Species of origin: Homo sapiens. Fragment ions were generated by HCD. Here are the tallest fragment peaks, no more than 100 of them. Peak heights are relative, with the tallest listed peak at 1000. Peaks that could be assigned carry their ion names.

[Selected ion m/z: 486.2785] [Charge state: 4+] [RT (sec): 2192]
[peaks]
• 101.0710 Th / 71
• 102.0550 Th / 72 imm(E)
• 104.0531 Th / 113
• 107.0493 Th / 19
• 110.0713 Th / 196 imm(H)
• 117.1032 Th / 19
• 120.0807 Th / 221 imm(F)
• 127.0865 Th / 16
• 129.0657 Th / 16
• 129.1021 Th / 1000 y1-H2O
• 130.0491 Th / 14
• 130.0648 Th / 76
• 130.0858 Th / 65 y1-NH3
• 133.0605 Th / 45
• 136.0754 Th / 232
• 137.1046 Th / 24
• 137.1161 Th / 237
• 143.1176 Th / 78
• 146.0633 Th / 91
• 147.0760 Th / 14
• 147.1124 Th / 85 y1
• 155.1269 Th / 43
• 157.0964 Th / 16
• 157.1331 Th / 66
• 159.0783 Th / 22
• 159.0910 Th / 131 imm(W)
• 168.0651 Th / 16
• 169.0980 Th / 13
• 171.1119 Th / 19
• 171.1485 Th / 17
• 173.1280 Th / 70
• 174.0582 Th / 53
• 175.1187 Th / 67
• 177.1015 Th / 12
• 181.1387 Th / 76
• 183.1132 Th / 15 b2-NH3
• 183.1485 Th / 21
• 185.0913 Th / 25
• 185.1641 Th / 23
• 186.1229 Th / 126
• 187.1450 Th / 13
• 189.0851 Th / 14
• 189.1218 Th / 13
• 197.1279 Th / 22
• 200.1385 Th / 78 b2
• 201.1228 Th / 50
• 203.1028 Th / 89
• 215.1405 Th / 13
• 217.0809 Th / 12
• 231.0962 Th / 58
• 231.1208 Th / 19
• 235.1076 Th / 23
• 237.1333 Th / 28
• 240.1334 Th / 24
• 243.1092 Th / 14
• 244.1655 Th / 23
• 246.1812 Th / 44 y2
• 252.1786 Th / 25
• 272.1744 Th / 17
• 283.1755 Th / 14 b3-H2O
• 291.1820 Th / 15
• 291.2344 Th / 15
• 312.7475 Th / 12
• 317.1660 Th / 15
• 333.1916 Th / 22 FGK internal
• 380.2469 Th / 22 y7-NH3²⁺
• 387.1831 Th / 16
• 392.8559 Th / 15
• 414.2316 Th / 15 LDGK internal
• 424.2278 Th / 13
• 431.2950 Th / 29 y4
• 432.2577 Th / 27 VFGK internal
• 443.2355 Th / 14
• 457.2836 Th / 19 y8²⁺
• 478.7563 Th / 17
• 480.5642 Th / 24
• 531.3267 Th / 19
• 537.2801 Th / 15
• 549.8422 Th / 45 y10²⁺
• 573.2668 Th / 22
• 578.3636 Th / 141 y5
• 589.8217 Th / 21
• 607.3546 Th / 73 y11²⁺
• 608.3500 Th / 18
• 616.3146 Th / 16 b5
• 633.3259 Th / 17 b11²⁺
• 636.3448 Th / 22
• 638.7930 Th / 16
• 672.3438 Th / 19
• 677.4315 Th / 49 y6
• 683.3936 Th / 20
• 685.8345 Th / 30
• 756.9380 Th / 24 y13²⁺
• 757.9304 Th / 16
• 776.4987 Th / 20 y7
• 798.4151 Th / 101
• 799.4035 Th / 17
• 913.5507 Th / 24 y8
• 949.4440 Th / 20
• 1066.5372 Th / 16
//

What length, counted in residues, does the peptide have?
Its length is 17 residues.

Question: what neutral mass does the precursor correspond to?
It is 1941.085 Da, since (m/z − 1.00728) × 4 gives that value.

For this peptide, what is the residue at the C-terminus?
Lysine [K].

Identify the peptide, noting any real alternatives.
AKTEWLDGKHVVFGKVK
Confidence: confident

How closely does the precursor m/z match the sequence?
m/z calculated: 486.2782. Resulting error: +0.7 ppm.

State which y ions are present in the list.
y1, y2, y4, y5, y6, y7, y8, y10, y11 and y13.

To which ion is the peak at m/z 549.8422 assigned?
The ion observed at m/z 549.8422 is y10²⁺. It represents the last 10 residues (GKHVVFGKVK), charge 2+.

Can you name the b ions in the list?
b2, b5 and b11.